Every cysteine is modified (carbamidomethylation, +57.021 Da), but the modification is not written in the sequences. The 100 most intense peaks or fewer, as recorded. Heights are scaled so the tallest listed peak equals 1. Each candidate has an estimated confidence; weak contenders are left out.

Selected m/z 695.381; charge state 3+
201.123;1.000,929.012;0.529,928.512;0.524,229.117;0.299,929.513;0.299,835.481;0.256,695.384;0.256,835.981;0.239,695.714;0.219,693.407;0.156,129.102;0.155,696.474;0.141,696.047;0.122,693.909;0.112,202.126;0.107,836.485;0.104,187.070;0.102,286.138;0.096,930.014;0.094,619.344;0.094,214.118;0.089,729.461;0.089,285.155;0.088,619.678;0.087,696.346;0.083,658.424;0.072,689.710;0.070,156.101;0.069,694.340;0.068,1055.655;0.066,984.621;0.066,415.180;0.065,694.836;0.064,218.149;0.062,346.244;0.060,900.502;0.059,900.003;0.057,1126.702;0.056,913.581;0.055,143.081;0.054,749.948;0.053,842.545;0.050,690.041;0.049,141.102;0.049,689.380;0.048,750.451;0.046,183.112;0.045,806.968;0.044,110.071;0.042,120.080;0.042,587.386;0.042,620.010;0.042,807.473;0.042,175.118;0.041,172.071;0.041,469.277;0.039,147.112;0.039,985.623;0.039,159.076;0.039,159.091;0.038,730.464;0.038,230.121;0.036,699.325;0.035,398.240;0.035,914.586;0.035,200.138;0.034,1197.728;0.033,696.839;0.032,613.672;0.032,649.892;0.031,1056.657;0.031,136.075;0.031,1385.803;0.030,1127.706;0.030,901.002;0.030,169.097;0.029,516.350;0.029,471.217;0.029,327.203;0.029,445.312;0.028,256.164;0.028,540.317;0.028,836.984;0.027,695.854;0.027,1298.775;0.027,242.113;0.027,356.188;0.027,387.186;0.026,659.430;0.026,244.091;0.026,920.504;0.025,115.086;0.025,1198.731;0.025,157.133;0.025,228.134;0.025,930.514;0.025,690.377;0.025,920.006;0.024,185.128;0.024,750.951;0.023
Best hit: DIGEGNLSTAAAAALAAAAVKAK 0.99
Share of listed intensity explained: 87%
Cleavages seen: 21 of 22
Species: Homo sapiens
Residues whose order the peaks leave open: D1-I2
Peak annotations: 115.086 internal AA-CO, 129.102 y(1)-H2O, 143.081 internal AA, 147.112 y(1), 157.133 internal AL-CO, 159.076 internal GE-CO, 172.071 internal GN, 185.128 internal AL, 187.070 internal GE, 200.138 y(2)-H2O, 201.123 a(2), 202.126 a(2) isotope, 214.118 internal AAA, 218.149 y(2), 228.134 internal NL, 229.117 b(2), 230.121 b(2) isotope, 244.091 internal GEG, 256.164 internal AAL, 285.155 internal GNL, 286.138 b(3), 327.203 internal AAAL, 346.244 y(3), 387.186 a(4), 415.180 b(4), 445.312 y(4), 516.350 y(5), 587.386 y(6), 619.344 y(21)^3+, 619.678 y(21)^3+ isotope, 620.010 y(21)^3+ 2nd isotope, 649.892 y(15)^2+, 658.424 y(7), 659.430 y(7) isotope, 689.380 precursor-H2O^3+, 689.710 precursor-NH3^3+, 690.041 precursor-NH3^3+ isotope, 690.377 precursor-NH3^3+ 2nd isotope, 693.407 y(16)^2+, 693.909 y(16)^2+ isotope, 695.384 precursor^3+, 695.714 precursor^3+ isotope, 696.047 precursor^3+ 2nd isotope, 699.325 b(7), 729.461 y(8), 730.464 y(8) isotope, 749.948 y(17)^2+, 750.451 y(17)^2+ isotope, 750.951 y(17)^2+ 2nd isotope, 806.968 y(18)^2+, 807.473 y(18)^2+ isotope, 835.481 y(19)^2+, 835.981 y(19)^2+ isotope, 836.485 y(19)^2+ 2nd isotope, 836.984 y(19)^2+ 3rd isotope, 842.545 y(9), 900.003 y(20)^2+, 900.502 y(20)^2+ isotope, 901.002 y(20)^2+ 2nd isotope, 913.581 y(10), 914.586 y(10) isotope, 920.006 y(21)-NH3^2+, 920.504 y(21)-NH3^2+ isotope, 928.512 y(21)^2+, 929.012 y(21)^2+ isotope, 929.513 y(21)^2+ 2nd isotope, 930.014 y(21)^2+ 3rd isotope, 984.621 y(11), 985.623 y(11) isotope, 1055.655 y(12), 1056.657 y(12) isotope, 1126.702 y(13), 1127.706 y(13) isotope, 1197.728 y(14), 1198.731 y(14) isotope, 1298.775 y(15), 1385.803 y(16)

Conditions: Derived from Homo sapiens. Conditions of this sample: strain: Expi293F; material: purified recombinant PBAF complex bound to acetylated nucleosome; treatment: DSS cross-linking with ADP-BeF3. The digestion used trypsin. Note that the data were acquired on Q Exactive with HCD fragmentation.